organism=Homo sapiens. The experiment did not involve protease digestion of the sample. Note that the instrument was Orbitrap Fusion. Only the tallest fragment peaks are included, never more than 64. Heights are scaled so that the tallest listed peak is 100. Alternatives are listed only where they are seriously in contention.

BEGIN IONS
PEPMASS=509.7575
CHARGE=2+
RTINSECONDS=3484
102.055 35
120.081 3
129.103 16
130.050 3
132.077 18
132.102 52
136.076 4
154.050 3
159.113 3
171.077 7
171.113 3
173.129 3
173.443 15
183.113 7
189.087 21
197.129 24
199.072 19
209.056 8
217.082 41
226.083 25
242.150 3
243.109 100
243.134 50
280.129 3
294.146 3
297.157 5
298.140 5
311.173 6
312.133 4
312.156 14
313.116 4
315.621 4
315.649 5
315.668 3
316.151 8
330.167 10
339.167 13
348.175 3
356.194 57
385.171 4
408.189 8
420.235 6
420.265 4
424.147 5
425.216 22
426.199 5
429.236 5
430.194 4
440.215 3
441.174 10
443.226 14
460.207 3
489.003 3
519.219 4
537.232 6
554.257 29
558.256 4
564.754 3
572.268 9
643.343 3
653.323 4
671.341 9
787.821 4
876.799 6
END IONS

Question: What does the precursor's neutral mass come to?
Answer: It is 1017.500 Da, since (m/z − 1.00728) × 2 gives that value.

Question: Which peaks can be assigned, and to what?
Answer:
m/z 132.10: y(1)
m/z 348.18: y(3)
m/z 243.11: b(2)
m/z 356.19: b(3)
m/z 443.23: b(4)
m/z 572.27: b(5)
m/z 671.34: b(6)
m/z 243.13: y(2)-H2O
m/z 330.17: y(3)-H2O
m/z 429.24: y(4)-H2O
m/z 226.08: b(2)-NH3
m/z 339.17: b(3)-NH3
m/z 425.22: b(4)-H2O
m/z 426.20: b(4)-NH3
m/z 554.26: b(5)-H2O
m/z 653.32: b(6)-H2O
m/z 643.34: a(6)
m/z 189.09: int(SE-CO)
m/z 199.07: int(SE-H2O)
m/z 217.08: int(SE)
m/z 242.15: int(QI)
m/z 298.14: int(SEV-H2O)
m/z 316.15: int(SEV)
m/z 102.06: immonium E

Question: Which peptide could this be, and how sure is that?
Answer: NQISEVSEL [near certain, 99%]